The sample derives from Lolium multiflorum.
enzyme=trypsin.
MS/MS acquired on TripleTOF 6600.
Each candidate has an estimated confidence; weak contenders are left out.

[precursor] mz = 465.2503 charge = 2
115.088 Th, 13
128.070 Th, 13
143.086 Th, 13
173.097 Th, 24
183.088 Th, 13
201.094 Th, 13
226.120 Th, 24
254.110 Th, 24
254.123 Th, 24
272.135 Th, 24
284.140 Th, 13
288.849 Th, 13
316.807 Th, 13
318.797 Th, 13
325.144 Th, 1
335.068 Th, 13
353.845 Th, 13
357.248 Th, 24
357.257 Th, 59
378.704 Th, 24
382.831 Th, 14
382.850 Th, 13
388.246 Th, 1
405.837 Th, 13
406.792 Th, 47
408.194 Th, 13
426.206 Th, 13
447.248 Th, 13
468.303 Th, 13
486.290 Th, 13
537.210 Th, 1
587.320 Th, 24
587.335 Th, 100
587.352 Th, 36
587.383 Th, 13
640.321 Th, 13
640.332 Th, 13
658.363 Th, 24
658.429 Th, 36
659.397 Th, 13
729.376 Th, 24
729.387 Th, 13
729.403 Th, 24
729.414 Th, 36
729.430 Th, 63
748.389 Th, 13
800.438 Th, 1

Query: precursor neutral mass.
Taking the proton mass 1.00728 off the m/z and then multiplying by 2 gives 928.486 Da.

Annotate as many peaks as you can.
173.097: a2
201.094: b2
254.110: b3-H2O
272.135: b3
325.144: b4-H2O
357.248: y3
426.206: b5-H2O
486.290: y4
587.335: y5
658.363: y6
729.414: y7
800.438: y8

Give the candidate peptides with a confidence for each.
- EAAATEPLK, probability 0.99

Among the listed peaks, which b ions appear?
b2 and b3.